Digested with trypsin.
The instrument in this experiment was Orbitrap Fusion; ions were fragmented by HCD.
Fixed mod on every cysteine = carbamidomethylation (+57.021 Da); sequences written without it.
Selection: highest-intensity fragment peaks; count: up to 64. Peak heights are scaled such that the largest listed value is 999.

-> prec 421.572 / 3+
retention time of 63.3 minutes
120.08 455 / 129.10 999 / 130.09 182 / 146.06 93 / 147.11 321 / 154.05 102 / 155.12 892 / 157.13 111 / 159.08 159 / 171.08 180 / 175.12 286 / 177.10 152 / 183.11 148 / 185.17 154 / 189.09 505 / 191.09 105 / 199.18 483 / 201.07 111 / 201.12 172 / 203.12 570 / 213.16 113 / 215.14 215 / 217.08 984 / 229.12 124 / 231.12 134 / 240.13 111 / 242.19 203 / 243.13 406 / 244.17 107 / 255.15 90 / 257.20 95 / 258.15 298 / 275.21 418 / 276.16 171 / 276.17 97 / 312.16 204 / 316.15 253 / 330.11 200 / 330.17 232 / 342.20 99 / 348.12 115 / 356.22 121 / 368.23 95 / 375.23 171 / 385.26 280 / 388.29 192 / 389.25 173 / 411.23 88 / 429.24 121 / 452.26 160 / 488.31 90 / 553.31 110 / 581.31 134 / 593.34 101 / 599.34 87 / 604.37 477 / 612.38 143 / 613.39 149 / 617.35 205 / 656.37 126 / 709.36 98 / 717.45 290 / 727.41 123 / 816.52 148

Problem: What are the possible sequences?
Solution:
  VMSEVISEIKK - 99%

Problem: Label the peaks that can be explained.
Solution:
129.10,y1-H2O
130.09,y1-NH3
147.11,y1
203.12,a2
231.12,b2
257.20,y2-H2O
275.21,y2
388.29,y3
604.37,y5
717.45,y6
816.52,y7